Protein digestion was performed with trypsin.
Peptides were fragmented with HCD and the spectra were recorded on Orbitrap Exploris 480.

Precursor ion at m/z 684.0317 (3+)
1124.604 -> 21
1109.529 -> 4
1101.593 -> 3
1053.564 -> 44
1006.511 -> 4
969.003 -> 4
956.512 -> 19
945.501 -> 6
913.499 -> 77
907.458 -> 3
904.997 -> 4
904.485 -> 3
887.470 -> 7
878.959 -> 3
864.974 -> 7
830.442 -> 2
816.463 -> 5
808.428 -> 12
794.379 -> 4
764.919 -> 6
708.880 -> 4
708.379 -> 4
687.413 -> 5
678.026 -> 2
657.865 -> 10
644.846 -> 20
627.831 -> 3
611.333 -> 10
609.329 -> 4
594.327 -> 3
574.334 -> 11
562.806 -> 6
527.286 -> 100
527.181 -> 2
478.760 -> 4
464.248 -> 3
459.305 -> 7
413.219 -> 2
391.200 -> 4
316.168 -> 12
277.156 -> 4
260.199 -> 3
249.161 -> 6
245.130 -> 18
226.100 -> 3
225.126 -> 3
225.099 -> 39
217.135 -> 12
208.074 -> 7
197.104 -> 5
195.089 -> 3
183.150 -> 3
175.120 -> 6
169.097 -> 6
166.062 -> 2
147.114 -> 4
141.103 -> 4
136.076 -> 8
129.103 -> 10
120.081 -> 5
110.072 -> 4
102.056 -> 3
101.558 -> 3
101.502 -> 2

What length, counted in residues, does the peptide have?
The peptide is 18 residues long.

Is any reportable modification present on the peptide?
No reportable modification.

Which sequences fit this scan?
IYNMIKDAGVEEIDGVKR (prob. 99%)

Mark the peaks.
102.056 immonium E, 136.076 immonium Y, 175.120 y1, 249.161 a2, 277.156 b2, 391.200 b3, 459.305 y4, 464.248 y8-18^2, 574.334 y5, 678.026 prec-18^3, 687.413 y6, 708.379 y13^2, 708.880 y13^2 isotope, 764.919 y14^2, 816.463 y7, 830.442 y15^2, 878.959 y16-17^2, 887.470 y16^2, 945.501 y8, 969.003 y17^2, 1006.511 b9, 1101.593 y10

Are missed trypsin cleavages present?
2 left uncut: after K6 and K17.

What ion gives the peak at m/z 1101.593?
Ion: y10. m/z: 1101.593. Corresponds to the last 10 residues (GVEEIDGVKR), charge 1+.